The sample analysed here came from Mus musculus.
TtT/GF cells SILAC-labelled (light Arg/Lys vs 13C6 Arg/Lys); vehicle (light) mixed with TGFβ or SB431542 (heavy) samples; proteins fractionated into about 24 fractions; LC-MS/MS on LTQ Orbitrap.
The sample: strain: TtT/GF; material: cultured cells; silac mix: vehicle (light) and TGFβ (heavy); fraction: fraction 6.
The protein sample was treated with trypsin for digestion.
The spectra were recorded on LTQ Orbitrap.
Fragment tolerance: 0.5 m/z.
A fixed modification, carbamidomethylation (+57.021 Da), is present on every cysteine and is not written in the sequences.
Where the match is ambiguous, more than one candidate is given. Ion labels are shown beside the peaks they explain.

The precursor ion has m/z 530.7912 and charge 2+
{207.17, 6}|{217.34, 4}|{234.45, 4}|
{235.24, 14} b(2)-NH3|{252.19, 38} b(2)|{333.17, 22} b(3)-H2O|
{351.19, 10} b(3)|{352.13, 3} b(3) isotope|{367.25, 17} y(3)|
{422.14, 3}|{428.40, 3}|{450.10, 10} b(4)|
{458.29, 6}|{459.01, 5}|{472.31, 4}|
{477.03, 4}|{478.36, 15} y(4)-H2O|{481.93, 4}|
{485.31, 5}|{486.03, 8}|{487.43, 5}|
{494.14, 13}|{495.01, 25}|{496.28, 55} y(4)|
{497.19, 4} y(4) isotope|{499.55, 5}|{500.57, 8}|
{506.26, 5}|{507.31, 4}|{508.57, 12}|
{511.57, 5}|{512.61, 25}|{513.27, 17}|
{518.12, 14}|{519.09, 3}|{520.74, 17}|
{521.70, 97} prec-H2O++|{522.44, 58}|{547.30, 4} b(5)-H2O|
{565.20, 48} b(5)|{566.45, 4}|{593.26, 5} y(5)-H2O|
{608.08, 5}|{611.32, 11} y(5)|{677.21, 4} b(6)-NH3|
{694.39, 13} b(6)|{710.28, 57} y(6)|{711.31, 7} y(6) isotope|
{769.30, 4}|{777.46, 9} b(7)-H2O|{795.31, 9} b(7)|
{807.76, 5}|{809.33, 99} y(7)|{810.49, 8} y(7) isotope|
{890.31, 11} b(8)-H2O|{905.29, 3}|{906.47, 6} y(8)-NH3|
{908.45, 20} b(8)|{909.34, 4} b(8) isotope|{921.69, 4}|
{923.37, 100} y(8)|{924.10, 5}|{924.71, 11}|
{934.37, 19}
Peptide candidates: {"HNVVDETLK[Label:13C(6)]": "very strong, 99%"}
Explained intensity: 68%
Protein match: Motile sperm domain-containing protein 2 (Mospd2, Q9CWP6)
Organism: Mus musculus